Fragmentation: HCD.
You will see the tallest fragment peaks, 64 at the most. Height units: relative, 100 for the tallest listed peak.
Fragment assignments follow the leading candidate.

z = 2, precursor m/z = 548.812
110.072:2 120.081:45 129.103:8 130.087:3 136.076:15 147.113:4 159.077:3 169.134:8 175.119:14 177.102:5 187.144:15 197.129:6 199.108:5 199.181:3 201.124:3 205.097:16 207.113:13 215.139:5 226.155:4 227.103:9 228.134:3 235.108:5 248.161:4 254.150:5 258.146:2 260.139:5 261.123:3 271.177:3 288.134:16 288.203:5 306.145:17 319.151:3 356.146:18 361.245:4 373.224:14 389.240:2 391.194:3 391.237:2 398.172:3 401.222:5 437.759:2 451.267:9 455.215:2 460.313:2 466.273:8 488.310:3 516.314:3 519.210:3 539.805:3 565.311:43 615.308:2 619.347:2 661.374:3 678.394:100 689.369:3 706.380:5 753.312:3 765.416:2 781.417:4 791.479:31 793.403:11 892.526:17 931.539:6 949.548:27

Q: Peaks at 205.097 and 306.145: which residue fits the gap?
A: For a gap of 101.048, the match is threonine (T), with residue mass 101.048.

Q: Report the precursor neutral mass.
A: Using (m/z − 1.00728) × 2, the mass is 1095.609 Da.

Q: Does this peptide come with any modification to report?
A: No.

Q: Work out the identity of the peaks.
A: {"y1 +R": 175.12, "y2 +L": 288.20, "y3 +Y": 451.27, "y4 +N": 565.31, "y5 +L": 678.39, "y6 +I": 791.48, "y7 +T": 892.53, "y8 +G": 949.55, "b2 +FG": 205.10, "b3 +T": 306.15, "y2-17": 271.18, "y5-17": 661.37, "y7-18^2": 437.76, "y8-18": 931.54, "y8-18^2": 466.27, "b3-18": 288.13, "b4-18": 401.22, "a2": 177.10, "precursor-18^2": 539.81, "int GT": 159.08, "int TI-28": 187.14, "int TI-18": 197.13, "int TI": 215.14, "int LN": 228.13, "F immonium": 120.08, "Y immonium": 136.08}

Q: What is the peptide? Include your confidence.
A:
  FGTILNYLR (confidence 99%)

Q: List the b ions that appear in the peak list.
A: b2 and b3.

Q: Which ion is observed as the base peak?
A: Identity of m/z 678.394: y5 - the last 5 residues (LNYLR), charge 1+.

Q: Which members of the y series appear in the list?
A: y1, y2, y3, y4, y5, y6, y7 and y8.